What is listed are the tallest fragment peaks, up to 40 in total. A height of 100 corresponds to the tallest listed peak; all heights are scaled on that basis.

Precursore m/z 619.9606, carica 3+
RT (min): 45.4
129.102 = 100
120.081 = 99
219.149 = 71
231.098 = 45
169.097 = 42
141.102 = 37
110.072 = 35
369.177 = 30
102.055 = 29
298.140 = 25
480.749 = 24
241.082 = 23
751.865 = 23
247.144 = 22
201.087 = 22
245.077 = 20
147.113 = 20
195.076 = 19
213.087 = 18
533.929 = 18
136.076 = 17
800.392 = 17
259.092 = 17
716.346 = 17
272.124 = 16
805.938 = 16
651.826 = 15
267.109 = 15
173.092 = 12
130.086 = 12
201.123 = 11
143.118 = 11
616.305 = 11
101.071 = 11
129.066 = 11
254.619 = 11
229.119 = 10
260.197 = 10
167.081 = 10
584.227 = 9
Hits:
1. EEPAEAVGDWRKNIED (0.90)
PTMs: none | Formula: C79H120N22O30 | Error: +3.2 ppm | Residues the ladder does not order: V7-D9, W10-D16
Ions assigned: {"a1": 102.055, "a2": 231.098, "b2-H2O": 241.082, "y2-H2O": 245.077, "b2": 259.092, "internal-AEA": 272.124, "internal-EPA": 298.140, "internal-PAEA": 369.177, "y7 2+": 480.749, "y14 3+": 533.929, "y10 2+": 616.305, "y11 2+": 651.826, "y12 2+": 716.346, "y13 2+": 751.865, "y14 2+": 800.392}

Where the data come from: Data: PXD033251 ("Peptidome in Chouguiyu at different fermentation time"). Derived from Siniperca chuatsi. Conditions of this sample: material: fermented fish (Chouguiyu); treatment: spontaneous fermentation; time: 8 days fermentation; extract: peptide extract (0.01 M HCl, ethanol deproteinised). No protease was added before measurement. Peptides were fragmented with HCD and the spectra were recorded on Q Exactive HF.